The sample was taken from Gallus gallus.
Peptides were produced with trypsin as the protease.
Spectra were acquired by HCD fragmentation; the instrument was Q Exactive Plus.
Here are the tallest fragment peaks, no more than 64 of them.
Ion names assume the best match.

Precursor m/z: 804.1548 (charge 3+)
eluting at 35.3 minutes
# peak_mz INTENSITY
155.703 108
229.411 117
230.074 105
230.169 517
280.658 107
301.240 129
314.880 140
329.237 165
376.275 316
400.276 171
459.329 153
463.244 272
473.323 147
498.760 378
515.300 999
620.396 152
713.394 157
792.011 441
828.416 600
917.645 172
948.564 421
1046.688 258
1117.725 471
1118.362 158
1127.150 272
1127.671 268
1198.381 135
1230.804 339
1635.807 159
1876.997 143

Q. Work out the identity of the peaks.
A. whole tag 230.169; a(1) 301.240; b(1) 329.237; y(1) 376.275; b(2) 400.276; y(4)++ 459.329; b(3) 515.300; b(5) 713.394; y(11)++ 792.011; b(6) 828.416; y(4) 917.645; y(14)++ 948.564; y(5) 1046.688; y(6) 1117.725; y(7) 1230.804

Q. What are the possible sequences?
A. [+229.1629]-VADPTDPAALIAEALK[+229.1629]K[+229.1629] (99%)

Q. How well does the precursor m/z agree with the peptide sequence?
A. The m/z should be 804.1557 in theory, so the error is -1.1 ppm.

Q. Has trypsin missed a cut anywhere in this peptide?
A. Number missed: 1, directly after K16.

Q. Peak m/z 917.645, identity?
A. mz=917.645; ion=y(4); description=the last 4 residues (ALKK), charge 1+

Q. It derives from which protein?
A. Mitochondrial fission regulator 1 (MTFR1, Q9PTD5), residues 269 to 285.